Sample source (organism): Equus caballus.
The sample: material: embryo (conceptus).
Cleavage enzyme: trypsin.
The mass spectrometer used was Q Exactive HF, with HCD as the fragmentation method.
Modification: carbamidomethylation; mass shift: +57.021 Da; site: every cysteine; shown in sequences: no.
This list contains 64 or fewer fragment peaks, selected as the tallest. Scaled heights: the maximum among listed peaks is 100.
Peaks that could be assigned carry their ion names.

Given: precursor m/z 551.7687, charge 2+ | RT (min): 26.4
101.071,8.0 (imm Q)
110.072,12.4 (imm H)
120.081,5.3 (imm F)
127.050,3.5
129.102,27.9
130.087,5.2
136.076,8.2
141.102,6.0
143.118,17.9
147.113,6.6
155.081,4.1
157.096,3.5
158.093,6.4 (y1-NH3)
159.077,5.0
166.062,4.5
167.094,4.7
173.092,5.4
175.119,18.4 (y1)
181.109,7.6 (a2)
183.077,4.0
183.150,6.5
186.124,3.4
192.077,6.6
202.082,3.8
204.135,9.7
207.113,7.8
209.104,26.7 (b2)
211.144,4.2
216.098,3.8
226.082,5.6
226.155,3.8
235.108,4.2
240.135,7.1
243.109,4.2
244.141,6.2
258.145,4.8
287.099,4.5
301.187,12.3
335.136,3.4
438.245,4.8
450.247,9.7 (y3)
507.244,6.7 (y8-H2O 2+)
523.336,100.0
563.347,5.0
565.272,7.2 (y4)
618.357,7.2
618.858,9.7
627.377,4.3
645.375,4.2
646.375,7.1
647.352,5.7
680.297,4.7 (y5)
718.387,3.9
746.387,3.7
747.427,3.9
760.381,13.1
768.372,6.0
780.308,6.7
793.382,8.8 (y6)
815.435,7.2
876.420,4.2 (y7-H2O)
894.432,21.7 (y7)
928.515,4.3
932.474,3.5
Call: AHTLDDFQR - very high, 99%
Mods: none
Error: +2.3 ppm
Matched intensity: 27%
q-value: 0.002
Taxon: Equus caballus
Neutral mass: 1101.523 Da